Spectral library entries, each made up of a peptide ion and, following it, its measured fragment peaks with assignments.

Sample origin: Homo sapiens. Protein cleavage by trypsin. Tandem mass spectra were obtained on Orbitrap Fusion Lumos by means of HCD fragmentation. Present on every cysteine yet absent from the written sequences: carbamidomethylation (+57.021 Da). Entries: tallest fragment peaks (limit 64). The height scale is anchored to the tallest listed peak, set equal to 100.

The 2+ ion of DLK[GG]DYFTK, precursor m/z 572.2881
<peaks>
110.07 ... 13
120.08 ... 29 <Imm-F>
129.10 ... 39 <y_1-H2O>
130.09 ... 18 <y_1-NH3>
136.07 ... 21 <Imm-Y>
147.11 ... 35 <y_1>
178.21 ... 61
178.23 ... 40
185.16 ... 39
201.12 ... 100 <a_2>
229.12 ... 20 <b_2>
248.16 ... 42 <y_2>
365.70 ... 15
395.23 ... 21 <y_3>
429.72 ... 27
441.34 ... 20
458.24 ... 21 <y_6++>
516.31 ... 18
554.30 ... 18
558.29 ... 25 <y_4>
619.13 ... 25
673.32 ... 49 <y_5>
726.42 ... 28
804.37 ... 66
915.46 ... 89 <y_6>
1001.53 ... 29
</peaks>
Certainty: 0.99